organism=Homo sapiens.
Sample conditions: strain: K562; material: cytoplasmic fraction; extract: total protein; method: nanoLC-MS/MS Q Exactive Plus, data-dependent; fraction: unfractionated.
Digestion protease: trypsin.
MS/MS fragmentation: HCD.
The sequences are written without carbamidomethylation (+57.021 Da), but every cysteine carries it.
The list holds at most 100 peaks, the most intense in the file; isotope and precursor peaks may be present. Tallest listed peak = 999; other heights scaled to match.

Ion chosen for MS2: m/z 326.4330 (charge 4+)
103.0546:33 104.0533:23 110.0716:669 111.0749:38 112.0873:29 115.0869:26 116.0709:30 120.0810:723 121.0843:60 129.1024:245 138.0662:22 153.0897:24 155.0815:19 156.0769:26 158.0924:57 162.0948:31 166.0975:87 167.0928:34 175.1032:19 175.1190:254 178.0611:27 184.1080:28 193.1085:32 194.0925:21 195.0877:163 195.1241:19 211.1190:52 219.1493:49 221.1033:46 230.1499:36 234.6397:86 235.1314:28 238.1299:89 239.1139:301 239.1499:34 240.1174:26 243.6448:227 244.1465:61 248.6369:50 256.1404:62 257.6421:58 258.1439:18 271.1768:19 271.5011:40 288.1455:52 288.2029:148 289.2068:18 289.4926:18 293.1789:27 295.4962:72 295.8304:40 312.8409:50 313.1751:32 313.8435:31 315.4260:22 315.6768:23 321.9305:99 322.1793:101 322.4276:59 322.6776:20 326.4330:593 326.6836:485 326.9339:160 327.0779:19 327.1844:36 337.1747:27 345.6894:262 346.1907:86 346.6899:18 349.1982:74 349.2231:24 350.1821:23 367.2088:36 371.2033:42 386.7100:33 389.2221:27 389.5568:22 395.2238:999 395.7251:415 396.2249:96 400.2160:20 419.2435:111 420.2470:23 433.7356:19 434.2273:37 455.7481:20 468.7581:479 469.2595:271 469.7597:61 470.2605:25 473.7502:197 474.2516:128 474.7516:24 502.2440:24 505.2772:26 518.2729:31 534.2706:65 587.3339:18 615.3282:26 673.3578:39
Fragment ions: 175.1190 is y1 +R, 288.2029 is y2 +I, 419.2435 is y3 +M, 534.2706 is y4 +D, 345.6894 is y5 2+ +R, 395.2238 is y6 2+ +V, 468.7581 is y7 2+ +F, 312.8409 is y7 3+, 389.2221 is y9 3+ +TK, 239.1139 is b2 +HT, 367.2088 is b3 +K, 184.1080 is b3 2+, 257.6421 is b4 2+ +F, 295.4962 is b7 3+ +VRD, 158.0924 is y1-NH3, 271.1768 is y2-NH3, 337.1747 is y5-NH3 2+, 386.7100 is y6-NH3 2+, 221.1033 is b2-H2O, 349.1982 is b3-H2O, 350.1821 is b3-NH3, 175.1032 is b3-H2O 2+, 248.6369 is b4-H2O 2+, 433.7356 is b7-H2O 2+, 434.2273 is b7-NH3 2+, 211.1190 is a2, 321.9305 is p-H2O 4+, 322.1793 is p-NH3 4+, 326.4330 is p 4+, 230.1499 is int(TK), 371.2033 is int(VRD), 502.2440 is int(VRDM), 518.2729 is int(FVRD), 104.0533 is imm. M, 110.0716 is imm. H, 112.0873 is imm. R-NH3, 120.0810 is imm. F, 111.0749 is imm. H iso1, 121.0843 is imm. F iso1, 240.1174 is b2 iso1, 258.1439 is b4 2+ iso1, 289.2068 is y2 iso1, 295.8304 is b7 3+ iso1, 313.1751 is y7 3+ iso1, 322.4276 is p-NH3 4+ iso1, 322.6776 is p-NH3 4+ iso2, 326.6836 is p 4+ iso1, 326.9339 is p 4+ iso2, 327.1844 is p 4+ iso3, 346.1907 is y5 2+ iso1, 346.6899 is y5 2+ iso2, 389.5568 is y9 3+ iso1, 395.7251 is y6 2+ iso1, 396.2249 is y6 2+ iso2, 420.2470 is y3 iso1, 469.2595 is y7 2+ iso1, 469.7597 is y7 2+ iso2, 470.2605 is y7 2+ iso3
Interpretation: HTKFVRDMIR
Match confidence: 99%
Other possibilities: -
Elemental formula: C57H95N19O14S
Precursor error: +0.2 ppm
Intensity explained: 78%
Backbone bonds with an ion: 9 of 9
From protein: Large ribosomal subunit protein eL36 (RPL36, Q9Y3U8)
Protein's organism: Homo sapiens
Neutral mass: 1301.703 Da
Residues the ladder does not order: none